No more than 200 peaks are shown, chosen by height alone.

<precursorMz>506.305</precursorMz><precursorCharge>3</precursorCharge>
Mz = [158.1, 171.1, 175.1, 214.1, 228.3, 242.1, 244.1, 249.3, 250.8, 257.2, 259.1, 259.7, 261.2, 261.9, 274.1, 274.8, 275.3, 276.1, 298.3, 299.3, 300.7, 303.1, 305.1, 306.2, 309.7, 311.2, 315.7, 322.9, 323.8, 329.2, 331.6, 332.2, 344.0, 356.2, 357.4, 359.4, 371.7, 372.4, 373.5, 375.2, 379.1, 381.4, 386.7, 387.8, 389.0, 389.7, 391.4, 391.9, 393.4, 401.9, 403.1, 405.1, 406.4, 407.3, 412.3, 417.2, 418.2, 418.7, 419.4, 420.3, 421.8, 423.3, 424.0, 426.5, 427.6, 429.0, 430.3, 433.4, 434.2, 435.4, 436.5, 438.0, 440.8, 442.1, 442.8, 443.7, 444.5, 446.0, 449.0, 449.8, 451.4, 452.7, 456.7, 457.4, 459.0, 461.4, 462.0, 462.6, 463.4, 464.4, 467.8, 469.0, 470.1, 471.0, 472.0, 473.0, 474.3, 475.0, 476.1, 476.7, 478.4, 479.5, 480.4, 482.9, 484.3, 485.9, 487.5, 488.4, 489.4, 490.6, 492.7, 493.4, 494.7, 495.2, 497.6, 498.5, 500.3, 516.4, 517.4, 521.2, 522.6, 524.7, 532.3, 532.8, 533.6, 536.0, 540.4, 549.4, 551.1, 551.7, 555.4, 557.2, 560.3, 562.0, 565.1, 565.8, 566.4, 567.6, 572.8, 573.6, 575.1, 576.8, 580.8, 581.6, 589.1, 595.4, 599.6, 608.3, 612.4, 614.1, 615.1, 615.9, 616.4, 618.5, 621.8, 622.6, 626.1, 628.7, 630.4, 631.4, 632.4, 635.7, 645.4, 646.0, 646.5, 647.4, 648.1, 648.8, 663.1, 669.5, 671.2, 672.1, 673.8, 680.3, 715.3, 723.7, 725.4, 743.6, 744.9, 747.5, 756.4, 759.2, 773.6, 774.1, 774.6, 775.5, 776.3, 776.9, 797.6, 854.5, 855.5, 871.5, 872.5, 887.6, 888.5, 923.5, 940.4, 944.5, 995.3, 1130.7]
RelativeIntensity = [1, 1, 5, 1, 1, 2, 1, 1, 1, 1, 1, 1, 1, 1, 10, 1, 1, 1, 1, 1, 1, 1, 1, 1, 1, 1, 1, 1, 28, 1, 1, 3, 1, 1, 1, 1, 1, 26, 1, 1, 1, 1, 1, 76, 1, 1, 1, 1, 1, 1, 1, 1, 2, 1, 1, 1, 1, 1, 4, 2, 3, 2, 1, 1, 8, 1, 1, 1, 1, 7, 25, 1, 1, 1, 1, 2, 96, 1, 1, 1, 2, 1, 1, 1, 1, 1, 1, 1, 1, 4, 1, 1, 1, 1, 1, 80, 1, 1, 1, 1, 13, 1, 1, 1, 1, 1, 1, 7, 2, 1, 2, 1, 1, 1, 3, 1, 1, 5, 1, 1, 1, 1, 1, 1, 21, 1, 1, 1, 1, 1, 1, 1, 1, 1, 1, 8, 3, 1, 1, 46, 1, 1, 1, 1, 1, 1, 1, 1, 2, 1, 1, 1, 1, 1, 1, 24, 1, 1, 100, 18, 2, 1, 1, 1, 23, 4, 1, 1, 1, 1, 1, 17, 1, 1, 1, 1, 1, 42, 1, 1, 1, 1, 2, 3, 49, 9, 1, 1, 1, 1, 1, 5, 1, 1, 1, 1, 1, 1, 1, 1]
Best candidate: (+304.21)-DLLQLGGELVR, secure
Modified residues: a TMTpro tag on the N-terminus | Bonds covered: 9 of 10 | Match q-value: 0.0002 | Source protein: Rootletin (Crocc, Q8CJ40) | Position in protein: 322-332 | Neutral mass: 1515.893 Da
Peak identities:
175.1,y1
274.1,y2
323.8,b3^2
372.4,y7^2
427.6,y8-H2O^2
435.4,b5-H2O^2
436.5,y8^2
444.5,b5^2
473.0,b6^2
516.4,y4
517.4,y4 iso1
533.6,b2
565.8,b8^2
573.6,y5
622.6,b9^2
630.4,y6
631.4,y6 iso1
646.5,b3
647.4,b3 iso1
672.1,b10^2
743.6,y7
774.6,b4
775.5,b4 iso1
871.5,y8
872.5,y8 iso1

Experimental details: The biological source of the sample is Mus musculus. Sample conditions: material: retina; mixed conditions: nine mouse strains at 4, 12 and 18 months, both sexes, plus pooled carrier channel. Enzyme: trypsin. The instrument in this experiment was Orbitrap Eclipse; ions were fragmented by CID. Fragment m/z values are accurate only to about 0.5.